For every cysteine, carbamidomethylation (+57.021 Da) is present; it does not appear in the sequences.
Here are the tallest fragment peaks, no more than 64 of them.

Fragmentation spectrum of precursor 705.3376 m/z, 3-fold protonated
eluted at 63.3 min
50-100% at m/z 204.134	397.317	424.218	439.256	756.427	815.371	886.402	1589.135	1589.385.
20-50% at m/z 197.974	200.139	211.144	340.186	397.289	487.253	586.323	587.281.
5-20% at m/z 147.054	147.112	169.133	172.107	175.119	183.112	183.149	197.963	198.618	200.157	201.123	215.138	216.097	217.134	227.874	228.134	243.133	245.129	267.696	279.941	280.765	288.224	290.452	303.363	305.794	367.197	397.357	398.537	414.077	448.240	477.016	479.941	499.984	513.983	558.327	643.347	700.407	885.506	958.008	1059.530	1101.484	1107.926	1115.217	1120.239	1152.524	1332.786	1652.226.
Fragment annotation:
  147.112 y(1)
  204.134 y(2)
  367.197 y(3)
  424.218 y(4)
  587.281 y(5)
  815.371 y(7)
  886.402 y(8)
  1101.484 y(10)
  245.129 b(2)
  487.253 b(4)
  586.323 b(5)
  756.427 b(7)
  217.134 a(2)
  558.327 a(5)
  340.186 internal-PLE
  439.256 internal-PLEV
Putative IDs:
- FPLEVLGPCNTANNYGYGK (secure)
Modified residues: only the fixed ones | Monoisotopic mass: 2112.9939 Da | Explained intensity: 44% | Backbone bonds with an ion: 12 of 18 | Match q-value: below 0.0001

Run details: In terms of species, the sample is from Schistosoma mansoni. Sample conditions: material: esophageal fragment of adult worm; time: adult, 45 days after mouse infection. Proteins were subjected to digestion with trypsin. Instrument used: Q Exactive HF.